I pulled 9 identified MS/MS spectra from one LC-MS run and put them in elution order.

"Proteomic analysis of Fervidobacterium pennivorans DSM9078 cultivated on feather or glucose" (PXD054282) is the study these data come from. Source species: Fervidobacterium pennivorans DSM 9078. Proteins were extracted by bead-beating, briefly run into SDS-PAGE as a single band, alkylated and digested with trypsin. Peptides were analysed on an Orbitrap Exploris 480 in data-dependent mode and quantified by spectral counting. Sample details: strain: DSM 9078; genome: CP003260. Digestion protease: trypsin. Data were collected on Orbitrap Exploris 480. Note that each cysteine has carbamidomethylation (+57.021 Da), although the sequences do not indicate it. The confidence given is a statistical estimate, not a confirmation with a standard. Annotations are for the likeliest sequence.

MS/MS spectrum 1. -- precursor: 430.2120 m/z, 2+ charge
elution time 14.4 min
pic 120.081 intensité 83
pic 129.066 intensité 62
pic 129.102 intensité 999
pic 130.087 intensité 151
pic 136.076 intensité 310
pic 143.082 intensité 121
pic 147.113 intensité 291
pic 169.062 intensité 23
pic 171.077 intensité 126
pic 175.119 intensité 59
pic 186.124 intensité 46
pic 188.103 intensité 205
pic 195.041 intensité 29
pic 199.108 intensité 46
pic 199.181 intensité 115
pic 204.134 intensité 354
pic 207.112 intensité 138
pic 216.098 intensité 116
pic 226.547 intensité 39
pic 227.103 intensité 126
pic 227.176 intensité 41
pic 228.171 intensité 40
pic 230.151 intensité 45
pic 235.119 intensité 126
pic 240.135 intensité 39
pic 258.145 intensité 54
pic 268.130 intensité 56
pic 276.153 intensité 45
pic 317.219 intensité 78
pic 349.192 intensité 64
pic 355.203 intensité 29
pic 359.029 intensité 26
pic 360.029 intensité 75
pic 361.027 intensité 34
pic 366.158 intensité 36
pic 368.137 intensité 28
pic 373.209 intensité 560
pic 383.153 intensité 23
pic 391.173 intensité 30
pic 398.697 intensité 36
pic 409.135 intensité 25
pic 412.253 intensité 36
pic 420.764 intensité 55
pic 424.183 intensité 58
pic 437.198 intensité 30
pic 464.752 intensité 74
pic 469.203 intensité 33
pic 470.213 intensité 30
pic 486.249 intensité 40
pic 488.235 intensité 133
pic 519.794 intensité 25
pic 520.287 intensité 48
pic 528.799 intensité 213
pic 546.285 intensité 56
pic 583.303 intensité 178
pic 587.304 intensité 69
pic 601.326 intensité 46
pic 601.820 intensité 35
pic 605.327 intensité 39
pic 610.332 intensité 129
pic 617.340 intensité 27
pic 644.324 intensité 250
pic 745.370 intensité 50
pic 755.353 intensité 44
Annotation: 147.11 = y1, 276.15 = y2, 373.21 = y3, 488.24 = y4, 587.30 = y5, 644.32 = y6, 745.37 = y7, 216.10 = b2, 129.10 = y1-18, 130.09 = y1-17, 258.15 = y2-18, 469.20 = b5-18, 188.10 = a2
Proposed peptide: NTGVDPEK
Confidence: 0.99
Precursor error: +1.3 ppm; Protein: Small ribosomal subunit protein uS13 (rpsM, H9UD72)

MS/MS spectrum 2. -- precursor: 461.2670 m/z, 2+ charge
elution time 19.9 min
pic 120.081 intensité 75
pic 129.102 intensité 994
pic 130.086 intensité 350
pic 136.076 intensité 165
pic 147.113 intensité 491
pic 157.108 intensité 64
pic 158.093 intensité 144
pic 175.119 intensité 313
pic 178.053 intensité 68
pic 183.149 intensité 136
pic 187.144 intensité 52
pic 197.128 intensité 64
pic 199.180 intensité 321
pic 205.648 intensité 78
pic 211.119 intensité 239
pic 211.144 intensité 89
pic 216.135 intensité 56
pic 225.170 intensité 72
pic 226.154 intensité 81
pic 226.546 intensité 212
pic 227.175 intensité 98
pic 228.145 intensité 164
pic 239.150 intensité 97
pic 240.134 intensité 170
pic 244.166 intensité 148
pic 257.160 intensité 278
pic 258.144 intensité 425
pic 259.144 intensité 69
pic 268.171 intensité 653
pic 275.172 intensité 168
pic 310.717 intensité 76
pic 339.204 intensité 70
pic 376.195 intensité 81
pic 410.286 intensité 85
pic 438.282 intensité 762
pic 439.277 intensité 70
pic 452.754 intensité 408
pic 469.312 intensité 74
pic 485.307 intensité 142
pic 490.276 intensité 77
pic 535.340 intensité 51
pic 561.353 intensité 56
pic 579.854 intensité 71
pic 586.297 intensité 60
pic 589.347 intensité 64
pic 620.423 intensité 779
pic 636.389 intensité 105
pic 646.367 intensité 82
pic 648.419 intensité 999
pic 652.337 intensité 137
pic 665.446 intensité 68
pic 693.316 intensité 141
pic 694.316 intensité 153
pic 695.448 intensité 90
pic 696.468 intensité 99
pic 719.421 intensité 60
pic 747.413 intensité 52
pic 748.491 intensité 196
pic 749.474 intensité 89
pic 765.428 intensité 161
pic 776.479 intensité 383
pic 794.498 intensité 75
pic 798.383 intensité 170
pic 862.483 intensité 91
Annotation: 175.12 = y1, 652.34 = y6, 765.43 = y7, 490.28 = b4, 589.35 = b5, 646.37 = b6, 747.41 = b7, 157.11 = y1-18, 158.09 = y1-17, 259.14 = y2-17, 561.35 = a5, 719.42 = a7, 452.75 = parent-17(2+), 136.08 = Y immonium
Proposed peptide: RLGYVGTR
Confidence: 0.90
Precursor error: +0.3 ppm; Protein: Acetyltransferase (Ferpe_1603, H9UDR9)
Another precursor seems to contribute: ARPLPIQK, 2+, precursor 461.80. Ions: 147.11 = y1, 228.15 = b2, 275.17 = y2, 438.28 = b4, 485.31 = y4, 648.42 = b6, 695.45 = y6, 776.48 = b7

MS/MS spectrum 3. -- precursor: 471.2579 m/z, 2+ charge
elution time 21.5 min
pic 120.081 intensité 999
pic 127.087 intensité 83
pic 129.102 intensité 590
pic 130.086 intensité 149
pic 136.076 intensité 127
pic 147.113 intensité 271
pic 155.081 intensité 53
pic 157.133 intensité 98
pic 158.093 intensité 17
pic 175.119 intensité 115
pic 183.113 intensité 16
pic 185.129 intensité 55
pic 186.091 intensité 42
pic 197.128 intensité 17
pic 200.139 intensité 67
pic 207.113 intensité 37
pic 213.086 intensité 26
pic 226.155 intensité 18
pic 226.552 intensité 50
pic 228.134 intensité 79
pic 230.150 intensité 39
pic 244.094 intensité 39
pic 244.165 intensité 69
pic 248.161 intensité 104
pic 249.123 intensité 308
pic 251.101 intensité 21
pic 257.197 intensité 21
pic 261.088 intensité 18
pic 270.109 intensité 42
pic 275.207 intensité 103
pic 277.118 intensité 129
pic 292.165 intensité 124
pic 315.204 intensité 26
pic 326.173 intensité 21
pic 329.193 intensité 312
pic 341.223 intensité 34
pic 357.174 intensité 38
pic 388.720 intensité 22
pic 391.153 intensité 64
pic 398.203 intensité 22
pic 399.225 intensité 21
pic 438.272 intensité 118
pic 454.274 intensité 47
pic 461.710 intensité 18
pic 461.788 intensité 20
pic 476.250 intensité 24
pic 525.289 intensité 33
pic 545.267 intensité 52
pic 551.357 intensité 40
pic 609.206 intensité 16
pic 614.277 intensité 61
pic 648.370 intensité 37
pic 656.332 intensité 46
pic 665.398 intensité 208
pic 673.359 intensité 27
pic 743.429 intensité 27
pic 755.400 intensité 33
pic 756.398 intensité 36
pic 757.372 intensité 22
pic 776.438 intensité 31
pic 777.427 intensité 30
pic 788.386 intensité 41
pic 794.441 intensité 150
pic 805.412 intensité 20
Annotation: 147.11 = y1, 275.21 = y2, 438.27 = y3, 551.36 = y4, 665.40 = y5, 794.44 = y6, 277.12 = b2, 398.20 = b6(2+), 129.10 = y1-18, 130.09 = y1-17, 257.20 = y2-18, 648.37 = y5-17, 388.72 = y6-18(2+), 249.12 = a2, 200.14 = internal-NI-28, 228.13 = internal-NI, 244.09 = internal-EN, 292.17 = internal-YK, 357.17 = internal-ENI, 120.08 = F immonium, 136.08 = Y immonium
Proposed peptide: FENIYKK
Confidence: 0.99
Precursor error: -0.6 ppm; Protein: Na+/melibiose symporter-like transporter (Ferpe_0582, H9UB20)

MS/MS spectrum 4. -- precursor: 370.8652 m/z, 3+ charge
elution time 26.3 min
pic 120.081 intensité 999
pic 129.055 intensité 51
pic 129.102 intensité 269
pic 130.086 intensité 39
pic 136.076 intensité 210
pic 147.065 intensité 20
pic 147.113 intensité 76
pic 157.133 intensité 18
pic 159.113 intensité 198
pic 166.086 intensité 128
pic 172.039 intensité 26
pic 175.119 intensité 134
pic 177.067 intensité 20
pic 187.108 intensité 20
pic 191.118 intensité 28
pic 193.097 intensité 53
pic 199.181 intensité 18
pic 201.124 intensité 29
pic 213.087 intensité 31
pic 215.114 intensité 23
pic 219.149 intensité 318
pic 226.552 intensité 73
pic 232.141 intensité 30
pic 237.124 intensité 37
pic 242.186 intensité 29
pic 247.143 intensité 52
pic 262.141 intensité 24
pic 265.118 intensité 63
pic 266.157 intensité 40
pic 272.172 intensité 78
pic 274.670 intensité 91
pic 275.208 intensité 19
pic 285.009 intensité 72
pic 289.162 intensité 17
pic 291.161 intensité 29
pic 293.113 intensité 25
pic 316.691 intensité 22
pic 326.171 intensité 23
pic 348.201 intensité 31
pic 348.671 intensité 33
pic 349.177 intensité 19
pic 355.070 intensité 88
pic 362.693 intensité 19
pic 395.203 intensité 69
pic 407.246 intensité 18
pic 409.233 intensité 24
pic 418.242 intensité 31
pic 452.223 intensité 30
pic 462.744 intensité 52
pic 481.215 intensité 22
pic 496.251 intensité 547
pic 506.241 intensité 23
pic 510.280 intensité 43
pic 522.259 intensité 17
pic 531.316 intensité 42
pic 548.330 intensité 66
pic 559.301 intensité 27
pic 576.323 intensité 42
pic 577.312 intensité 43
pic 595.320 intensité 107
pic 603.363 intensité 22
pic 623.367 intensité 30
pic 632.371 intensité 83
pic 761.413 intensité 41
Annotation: 175.12 = y1, 418.24 = y3, 531.32 = y4, 632.37 = y5, 316.69 = y5(2+), 761.41 = y6, 462.74 = y7(2+), 187.11 = b2, 159.11 = a2, 136.08 = Y immonium
Proposed peptide: SVYETLKDR
Confidence: 0.99
Precursor error: +1.9 ppm; Protein: Transglutaminase-like superfamily protein (Ferpe_0160, H9U9X0)

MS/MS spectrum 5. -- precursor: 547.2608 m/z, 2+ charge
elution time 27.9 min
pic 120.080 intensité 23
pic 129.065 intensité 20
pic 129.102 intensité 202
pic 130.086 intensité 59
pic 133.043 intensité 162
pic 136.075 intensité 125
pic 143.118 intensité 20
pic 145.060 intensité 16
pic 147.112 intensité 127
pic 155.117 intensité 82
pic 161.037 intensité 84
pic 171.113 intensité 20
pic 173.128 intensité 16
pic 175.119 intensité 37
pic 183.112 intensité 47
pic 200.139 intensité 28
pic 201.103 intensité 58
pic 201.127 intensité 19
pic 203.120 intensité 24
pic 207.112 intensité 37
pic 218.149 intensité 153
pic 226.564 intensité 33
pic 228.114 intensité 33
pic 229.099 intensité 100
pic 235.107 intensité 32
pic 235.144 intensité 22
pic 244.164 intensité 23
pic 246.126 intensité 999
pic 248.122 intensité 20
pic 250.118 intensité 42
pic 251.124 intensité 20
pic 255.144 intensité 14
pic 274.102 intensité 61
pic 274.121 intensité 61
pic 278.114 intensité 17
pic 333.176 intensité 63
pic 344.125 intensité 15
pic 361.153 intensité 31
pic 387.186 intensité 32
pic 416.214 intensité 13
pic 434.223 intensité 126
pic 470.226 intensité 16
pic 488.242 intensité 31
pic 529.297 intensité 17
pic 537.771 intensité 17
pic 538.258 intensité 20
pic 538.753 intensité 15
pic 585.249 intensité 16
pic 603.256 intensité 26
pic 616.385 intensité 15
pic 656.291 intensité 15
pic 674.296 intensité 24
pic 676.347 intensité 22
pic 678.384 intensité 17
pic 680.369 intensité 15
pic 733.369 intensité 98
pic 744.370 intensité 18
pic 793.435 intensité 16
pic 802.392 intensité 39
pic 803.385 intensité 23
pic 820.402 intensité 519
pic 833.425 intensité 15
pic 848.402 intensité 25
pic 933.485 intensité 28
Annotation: 147.11 = y1, 218.15 = y2, 333.18 = y3, 434.22 = y4, 676.35 = y6, 733.37 = y7, 820.40 = y8, 933.49 = y9, 274.12 = b2, 361.15 = b3, 129.10 = y1-18, 130.09 = y1-17, 200.14 = y2-18, 416.21 = y4-18, 529.30 = y5-18, 802.39 = y8-18, 133.04 = a1, 246.13 = a2, 538.26 = parent-18(2+), 538.75 = parent-17(2+), 145.06 = internal-SG, 274.10 = internal-SGE, 387.19 = internal-ISGE
Proposed peptide: CISGEITDAK
Confidence: 0.99
Precursor error: -4.6 ppm; Protein: NTP pyrophosphohydrolase (Ferpe_1031, H9UC96)

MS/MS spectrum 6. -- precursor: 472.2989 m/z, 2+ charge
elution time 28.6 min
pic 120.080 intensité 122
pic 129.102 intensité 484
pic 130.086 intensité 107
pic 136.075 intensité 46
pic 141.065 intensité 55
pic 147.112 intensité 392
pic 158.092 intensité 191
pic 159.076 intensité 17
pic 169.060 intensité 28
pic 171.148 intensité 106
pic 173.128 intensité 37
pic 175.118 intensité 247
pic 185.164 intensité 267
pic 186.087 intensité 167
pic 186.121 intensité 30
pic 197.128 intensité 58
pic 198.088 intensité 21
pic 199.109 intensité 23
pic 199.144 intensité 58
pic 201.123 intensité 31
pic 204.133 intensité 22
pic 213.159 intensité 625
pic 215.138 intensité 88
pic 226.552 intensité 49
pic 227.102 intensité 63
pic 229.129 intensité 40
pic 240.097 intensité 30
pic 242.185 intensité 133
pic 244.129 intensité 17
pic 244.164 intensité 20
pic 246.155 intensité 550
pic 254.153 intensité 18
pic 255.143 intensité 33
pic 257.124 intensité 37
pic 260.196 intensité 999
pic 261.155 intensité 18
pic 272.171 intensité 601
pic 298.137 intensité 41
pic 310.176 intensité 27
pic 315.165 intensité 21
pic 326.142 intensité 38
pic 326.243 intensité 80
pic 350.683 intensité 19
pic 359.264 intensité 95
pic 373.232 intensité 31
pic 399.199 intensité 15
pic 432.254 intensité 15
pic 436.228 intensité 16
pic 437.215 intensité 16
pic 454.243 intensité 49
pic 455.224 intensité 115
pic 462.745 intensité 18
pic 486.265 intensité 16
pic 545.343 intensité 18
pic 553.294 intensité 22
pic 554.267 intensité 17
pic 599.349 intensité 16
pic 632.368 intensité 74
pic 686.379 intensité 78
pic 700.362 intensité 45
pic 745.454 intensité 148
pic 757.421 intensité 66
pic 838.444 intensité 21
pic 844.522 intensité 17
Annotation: 175.12 = y1, 432.25 = y3, 545.34 = y4, 632.37 = y5, 745.45 = y6, 373.23 = y6(2+), 844.52 = y7, 199.14 = b2, 158.09 = y1-17, 171.15 = a2
Proposed peptide: VVLSLKER
Confidence: 0.90
Precursor error: -3.1 ppm; Protein: Lipopolysaccharide export system ATP-binding protein LptB (Ferpe_0328, H9UAC6)

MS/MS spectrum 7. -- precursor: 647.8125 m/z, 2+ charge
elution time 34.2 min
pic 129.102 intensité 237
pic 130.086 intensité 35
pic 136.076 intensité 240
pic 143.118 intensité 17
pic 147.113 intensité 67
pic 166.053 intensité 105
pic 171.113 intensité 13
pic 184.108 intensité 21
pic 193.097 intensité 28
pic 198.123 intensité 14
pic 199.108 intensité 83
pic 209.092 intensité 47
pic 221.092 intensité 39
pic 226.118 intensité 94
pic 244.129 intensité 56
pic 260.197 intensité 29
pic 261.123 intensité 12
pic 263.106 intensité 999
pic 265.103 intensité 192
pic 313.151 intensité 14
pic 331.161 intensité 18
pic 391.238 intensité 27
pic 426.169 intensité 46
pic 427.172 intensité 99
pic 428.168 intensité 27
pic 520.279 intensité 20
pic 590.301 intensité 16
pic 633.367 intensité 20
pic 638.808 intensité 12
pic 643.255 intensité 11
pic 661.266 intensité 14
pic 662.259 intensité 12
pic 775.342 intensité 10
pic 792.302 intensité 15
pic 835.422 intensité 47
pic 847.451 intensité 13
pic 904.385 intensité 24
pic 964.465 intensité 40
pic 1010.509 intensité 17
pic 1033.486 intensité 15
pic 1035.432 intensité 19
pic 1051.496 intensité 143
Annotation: 147.11 = y1, 260.20 = y2, 391.24 = y3, 520.28 = y4, 633.37 = y5, 835.42 = y7, 964.47 = y8, 1051.50 = y9, 590.30 = y10(2+), 244.13 = b2, 331.16 = b3, 662.26 = b6, 775.34 = b7, 904.39 = b8, 1035.43 = b9, 129.10 = y1-18, 130.09 = y1-17, 1033.49 = y9-18, 226.12 = b2-18, 313.15 = b3-18, 638.81 = parent-18(2+)
Proposed peptide: DKSESDIEMIK
Confidence: 0.99
Precursor error: -1.4 ppm; Protein: Geranylgeranyl pyrophosphate synthase (Ferpe_0212, H9UA20)

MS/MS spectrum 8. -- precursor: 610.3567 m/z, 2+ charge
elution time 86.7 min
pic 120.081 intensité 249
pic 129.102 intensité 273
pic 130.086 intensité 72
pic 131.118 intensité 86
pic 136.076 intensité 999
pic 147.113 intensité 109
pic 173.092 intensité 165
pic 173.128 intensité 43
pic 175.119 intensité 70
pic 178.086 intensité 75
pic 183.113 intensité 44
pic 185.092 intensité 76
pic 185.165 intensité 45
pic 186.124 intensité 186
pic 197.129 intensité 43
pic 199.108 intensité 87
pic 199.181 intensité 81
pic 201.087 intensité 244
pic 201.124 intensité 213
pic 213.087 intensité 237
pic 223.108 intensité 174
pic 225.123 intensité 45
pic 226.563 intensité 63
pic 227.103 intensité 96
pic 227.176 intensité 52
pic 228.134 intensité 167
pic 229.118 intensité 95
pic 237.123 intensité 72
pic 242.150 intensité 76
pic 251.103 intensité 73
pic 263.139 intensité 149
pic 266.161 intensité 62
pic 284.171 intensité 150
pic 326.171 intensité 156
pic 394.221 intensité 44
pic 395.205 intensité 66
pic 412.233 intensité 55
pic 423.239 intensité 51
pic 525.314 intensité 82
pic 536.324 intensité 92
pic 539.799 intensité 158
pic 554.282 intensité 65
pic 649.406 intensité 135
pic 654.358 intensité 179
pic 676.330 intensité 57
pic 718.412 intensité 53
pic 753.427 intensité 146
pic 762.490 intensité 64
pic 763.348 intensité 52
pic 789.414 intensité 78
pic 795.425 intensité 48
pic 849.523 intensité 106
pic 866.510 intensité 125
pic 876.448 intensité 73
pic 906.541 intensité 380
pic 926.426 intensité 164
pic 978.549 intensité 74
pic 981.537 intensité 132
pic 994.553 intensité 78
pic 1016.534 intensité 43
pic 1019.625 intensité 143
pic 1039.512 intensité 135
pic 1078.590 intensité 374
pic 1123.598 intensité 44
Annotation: 175.12 = y1, 423.24 = y3, 536.32 = y4, 649.41 = y5, 762.49 = y6, 849.52 = y7, 906.54 = y8, 1019.63 = y9, 201.09 = b2, 173.09 = a2, 120.08 = F immonium
Proposed peptide: AEIGSILIFTR
Confidence: 0.99
Precursor error: +1.3 ppm; Protein: Methylated-DNA--protein-cysteine methyltransferase (Ferpe_1139, H9UCJ7)

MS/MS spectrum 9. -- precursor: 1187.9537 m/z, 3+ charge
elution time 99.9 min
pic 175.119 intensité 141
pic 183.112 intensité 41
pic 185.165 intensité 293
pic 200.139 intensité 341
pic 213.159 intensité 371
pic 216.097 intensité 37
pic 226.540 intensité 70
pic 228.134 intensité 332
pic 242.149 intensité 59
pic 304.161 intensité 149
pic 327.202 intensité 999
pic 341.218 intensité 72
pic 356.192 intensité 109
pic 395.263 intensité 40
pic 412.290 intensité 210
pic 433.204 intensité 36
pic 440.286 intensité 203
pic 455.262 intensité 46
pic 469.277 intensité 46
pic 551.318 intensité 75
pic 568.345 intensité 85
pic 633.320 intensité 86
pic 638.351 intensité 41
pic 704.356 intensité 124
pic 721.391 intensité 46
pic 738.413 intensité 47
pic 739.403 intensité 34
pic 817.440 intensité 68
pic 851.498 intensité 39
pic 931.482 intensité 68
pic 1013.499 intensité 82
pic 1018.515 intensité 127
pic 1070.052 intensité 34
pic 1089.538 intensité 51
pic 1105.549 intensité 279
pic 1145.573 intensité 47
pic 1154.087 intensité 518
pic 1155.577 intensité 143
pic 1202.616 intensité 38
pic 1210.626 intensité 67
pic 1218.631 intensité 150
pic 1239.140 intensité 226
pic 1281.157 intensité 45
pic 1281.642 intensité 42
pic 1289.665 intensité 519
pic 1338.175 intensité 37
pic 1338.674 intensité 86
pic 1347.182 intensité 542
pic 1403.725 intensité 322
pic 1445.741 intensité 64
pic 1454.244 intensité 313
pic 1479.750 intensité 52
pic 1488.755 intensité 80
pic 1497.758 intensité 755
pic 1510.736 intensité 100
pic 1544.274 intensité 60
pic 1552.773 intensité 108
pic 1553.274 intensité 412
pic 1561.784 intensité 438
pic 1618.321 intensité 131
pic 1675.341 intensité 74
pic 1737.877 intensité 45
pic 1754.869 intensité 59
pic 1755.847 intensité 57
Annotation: 175.12 = y1, 304.16 = y2, 433.20 = y3, 633.32 = y5, 704.36 = y6, 817.44 = y7, 931.48 = y8, 1018.52 = y9, 1105.55 = y10, 1218.63 = y11, 1510.74 = y13, 1754.87 = y15, 1013.50 = y17(2+), 1154.09 = y20(2+), 1210.63 = y21(2+), 1239.14 = y22(2+), 1289.67 = y23(2+), 1347.18 = y24(2+), 1403.73 = y25(2+), 1454.24 = y26(2+), 1497.76 = y27(2+), 1561.78 = y28(2+), 1618.32 = y29(2+), 1675.34 = y30(2+), 213.16 = b2, 327.20 = b3, 440.29 = b4, 568.35 = b5, 1145.57 = y20-17(2+), 1281.16 = y23-17(2+), 1338.18 = y24-18(2+), 1445.74 = y26-17(2+), 1488.76 = y27-18(2+), 1552.77 = y28-18(2+), 1553.27 = y28-17(2+), 551.32 = b5-17, 638.35 = b6-17, 738.41 = b7-18, 739.40 = b7-17, 851.50 = b8-18, 185.17 = a2, 412.29 = a4, 200.14 = internal-LN-28, 216.10 = internal-QS, 228.13 = internal-LN, 242.15 = internal-IQ, 341.22 = internal-LNI, 356.19 = internal-NIQ, 395.26 = internal-LPAI, 469.28 = internal-LNIQ, 1338.67 = y24-18(2+) iso1
Proposed peptide: VLNIQSTIDTGLPAIRDMLYELSSNLASLEER
Confidence: 0.99
Precursor error: -0.1 ppm; Protein: S-layer protein (Ferpe_1923, H9UEM9)